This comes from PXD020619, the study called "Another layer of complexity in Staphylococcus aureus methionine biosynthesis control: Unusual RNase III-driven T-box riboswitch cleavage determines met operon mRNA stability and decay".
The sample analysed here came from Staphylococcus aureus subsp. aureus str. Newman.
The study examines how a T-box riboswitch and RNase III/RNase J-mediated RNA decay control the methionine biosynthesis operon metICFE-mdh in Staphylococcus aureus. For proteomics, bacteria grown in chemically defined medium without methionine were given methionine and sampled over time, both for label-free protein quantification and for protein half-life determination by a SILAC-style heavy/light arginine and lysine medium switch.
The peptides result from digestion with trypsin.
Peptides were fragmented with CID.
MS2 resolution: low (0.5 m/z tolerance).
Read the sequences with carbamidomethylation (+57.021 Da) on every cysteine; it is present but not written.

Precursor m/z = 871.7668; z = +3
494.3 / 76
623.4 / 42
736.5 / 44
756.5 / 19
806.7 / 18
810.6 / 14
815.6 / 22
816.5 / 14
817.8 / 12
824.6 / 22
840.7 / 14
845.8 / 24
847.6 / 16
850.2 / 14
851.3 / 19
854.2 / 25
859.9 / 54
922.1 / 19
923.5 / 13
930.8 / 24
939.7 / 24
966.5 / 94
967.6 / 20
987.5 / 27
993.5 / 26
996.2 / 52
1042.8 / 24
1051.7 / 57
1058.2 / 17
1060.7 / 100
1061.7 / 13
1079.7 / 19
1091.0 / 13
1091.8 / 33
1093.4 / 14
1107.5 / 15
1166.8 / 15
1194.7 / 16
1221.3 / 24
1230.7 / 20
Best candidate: FVK(+8.01)DDLNDDFETSLTELEPLEK(+8.01)
Chance of being right: 90%
Modifications: a heavy SILAC label on K3 and a heavy SILAC label on K22 | Formula: C103[13C]12H177N21[15N]4O43 | Protein match: ABC transporter ATP-binding protein (NWMN_0780, A0A0H3K7P8) | Residues: 240-261 | Order not shown by the fragments: F1-T12, T15-E16, P19-K22
Identified fragments: y4 at 494.3; y5 at 623.4; y6 at 736.5; b14-H2O^2+ at 815.6; b14^2+ at 824.6; y7-H2O at 847.6; b16^2+ at 939.7; y8 at 966.5; y8 M+1 at 967.6; b17^2+ at 996.2; b18-H2O^2+ at 1051.7; b18^2+ at 1060.7; y9 at 1079.7; y10 at 1166.8; b21-H2O^2+ at 1221.3